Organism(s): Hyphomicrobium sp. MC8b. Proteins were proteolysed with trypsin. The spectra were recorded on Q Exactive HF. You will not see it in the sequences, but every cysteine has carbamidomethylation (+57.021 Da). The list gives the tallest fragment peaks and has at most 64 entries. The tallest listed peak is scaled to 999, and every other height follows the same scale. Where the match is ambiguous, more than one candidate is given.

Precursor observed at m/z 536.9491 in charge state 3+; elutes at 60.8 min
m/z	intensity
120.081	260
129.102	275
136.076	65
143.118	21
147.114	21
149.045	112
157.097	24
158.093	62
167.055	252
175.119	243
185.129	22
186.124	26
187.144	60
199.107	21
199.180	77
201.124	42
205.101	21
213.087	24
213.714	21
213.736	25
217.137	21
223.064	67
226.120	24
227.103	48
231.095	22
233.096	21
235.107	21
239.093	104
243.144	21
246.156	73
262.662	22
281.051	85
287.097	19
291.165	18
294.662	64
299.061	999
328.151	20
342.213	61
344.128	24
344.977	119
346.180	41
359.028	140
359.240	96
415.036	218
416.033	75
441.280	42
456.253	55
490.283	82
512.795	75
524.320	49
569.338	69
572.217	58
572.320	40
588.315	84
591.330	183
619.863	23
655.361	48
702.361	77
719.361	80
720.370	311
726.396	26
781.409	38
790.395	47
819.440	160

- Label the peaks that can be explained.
  175.119 → y1
246.156 → y2
359.240 → y3
490.283 → y4
591.330 → y5
720.370 → y6
819.440 → y7
243.144 → b2
342.213 → b3
441.280 → b4
588.315 → b5
294.662 → b5^2+
719.361 → b6
790.395 → b7
158.093 → y1-NH3
702.361 → y6-H2O
226.120 → b2-NH3
524.320 → b5-CH4SO
655.361 → b6-CH4SO
726.396 → b7-CH4SO
346.180 → internal-VVM[Oxidation]

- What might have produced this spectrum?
  NKVVM[Oxidation]MAVETMIAR
P(correct): 90%
Other contenders: NKVVMM[Oxidation]AVETMIAR (5%)
The doubt is over which residue is modified.

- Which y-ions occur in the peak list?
  y1, y2, y3, y4, y5, y6 and y7.

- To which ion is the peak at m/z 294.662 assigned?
  m/z 294.662 is due to b5^2+, that is, the first 5 residues (NKVVM), charge 2+.

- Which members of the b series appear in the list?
  b2, b3, b4, b5, b6 and b7.

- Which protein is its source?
  Acyl-CoA dehydrogenase domain-containing protein (HYPDE_23628, N0B796, Hyphomicrobium denitrificans), residues 460 to 473.